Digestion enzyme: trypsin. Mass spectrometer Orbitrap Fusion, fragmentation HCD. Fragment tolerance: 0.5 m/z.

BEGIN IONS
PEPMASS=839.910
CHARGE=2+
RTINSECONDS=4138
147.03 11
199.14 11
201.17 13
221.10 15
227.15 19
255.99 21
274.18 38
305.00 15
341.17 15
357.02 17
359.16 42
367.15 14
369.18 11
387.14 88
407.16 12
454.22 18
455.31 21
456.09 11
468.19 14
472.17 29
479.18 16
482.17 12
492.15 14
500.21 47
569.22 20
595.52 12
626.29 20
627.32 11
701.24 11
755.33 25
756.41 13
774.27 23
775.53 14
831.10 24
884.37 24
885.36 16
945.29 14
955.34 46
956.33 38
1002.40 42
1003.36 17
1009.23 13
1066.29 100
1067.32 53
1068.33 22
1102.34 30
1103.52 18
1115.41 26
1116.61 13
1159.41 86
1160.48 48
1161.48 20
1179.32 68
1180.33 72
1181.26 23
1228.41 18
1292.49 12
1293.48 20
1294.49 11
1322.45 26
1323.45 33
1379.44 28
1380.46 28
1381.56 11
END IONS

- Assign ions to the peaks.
  147.03 = y1, 255.99 = b3-H2O, 274.18 = b3, 359.16 = a4, 369.18 = b4-H2O, 387.14 = b4, 472.17 = a5, 479.18 = y4, 482.17 = b5-H2O, 500.21 = b5, 626.29 = y5, 831.10 = precursor-H2O^2, 1009.23 = y9, 1066.29 = y10, 1067.32 = y10 isotope, 1179.32 = y11, 1292.49 = y12

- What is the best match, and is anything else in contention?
  GTDIILGGNPDFM(+15.99)ANK
Confidence: 99%